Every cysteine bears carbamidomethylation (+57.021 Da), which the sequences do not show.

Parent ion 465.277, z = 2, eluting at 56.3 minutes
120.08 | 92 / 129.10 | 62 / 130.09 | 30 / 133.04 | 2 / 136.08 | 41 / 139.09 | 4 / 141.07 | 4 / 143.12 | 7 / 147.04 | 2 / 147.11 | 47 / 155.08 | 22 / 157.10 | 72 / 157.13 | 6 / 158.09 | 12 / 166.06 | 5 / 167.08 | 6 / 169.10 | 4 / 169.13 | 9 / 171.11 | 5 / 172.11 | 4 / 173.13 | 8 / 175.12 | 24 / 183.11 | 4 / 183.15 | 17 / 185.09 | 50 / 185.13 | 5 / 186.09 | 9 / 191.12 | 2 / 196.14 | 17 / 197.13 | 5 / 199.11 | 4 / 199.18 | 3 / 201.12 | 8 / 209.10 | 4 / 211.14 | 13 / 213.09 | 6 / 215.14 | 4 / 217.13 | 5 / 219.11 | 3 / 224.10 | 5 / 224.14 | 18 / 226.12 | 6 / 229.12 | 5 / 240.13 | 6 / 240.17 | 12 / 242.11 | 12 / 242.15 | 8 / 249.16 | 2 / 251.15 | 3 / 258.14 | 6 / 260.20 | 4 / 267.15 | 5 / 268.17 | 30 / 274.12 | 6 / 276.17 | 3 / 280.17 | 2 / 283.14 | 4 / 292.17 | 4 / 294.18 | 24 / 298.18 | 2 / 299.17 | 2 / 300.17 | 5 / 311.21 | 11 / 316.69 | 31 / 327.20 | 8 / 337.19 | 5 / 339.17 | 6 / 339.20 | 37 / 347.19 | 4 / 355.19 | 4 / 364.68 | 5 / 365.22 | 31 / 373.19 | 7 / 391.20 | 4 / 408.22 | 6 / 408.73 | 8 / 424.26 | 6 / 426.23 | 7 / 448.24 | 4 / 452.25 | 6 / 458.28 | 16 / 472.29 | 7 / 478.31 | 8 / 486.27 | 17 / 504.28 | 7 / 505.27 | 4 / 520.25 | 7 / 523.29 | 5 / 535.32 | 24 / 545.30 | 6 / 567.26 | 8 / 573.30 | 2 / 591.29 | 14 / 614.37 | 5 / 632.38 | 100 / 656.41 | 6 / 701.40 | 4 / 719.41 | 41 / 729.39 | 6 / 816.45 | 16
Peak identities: 120.08 [immonium F] | 129.10 [y1-H2O] | 130.09 [y1-NH3] | 143.12 [int(GI-CO)] | 147.11 [y1] | 155.08 [int(PG)] | 157.10 [int(PS-CO)] | 157.13 [int(IA-CO)] | 167.08 [int(PS-H2O)] | 171.11 [int(GI)] | 183.15 [a2] | 185.09 [int(PS)] | 185.13 [int(IA)] | 191.12 [int(AF-CO)] | 211.14 [b2] | 219.11 [int(AF)] | 224.10 [int(SPG-H2O)] | 242.11 [int(SPG)] | 242.15 [int(GIA)] | 268.17 [y5^2] | 294.18 [y2] | 298.18 [b3] | 316.69 [y6^2] | 339.17 [int(PSPG)] | 339.20 [int(PGIA)] | 365.22 [y3] | 408.73 [y8^2] | 424.26 [a5] | 452.25 [b5] | 478.31 [y4] | 486.27 [int(PGIAF)] | 523.29 [int(PSPGIA)] | 535.32 [y5] | 632.38 [y6] | 701.40 [y7-H2O] | 719.41 [y7] | 816.45 [y8]
Top hit: IPSPGIAFK, probability 0.99
Elemental formula: C45H72N10O11
Monoisotopic mass: 928.5382 Da
Explained intensity: 66%
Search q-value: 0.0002
Protein: Glycosyl transferase, group 2 family protein (TDE_1422, Q73MT5)
Residues: 154-162
Protein's organism: Treponema denticola
Neutral mass: 928.539 Da
Stretches of unproven order: none

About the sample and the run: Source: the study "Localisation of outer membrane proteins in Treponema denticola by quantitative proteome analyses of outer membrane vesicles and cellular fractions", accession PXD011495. Taxon: Treponema denticola ATCC 35405. The sample: strain: ATCC 35405. Proteolysis: trypsin. The mass spectrometer was Q Exactive.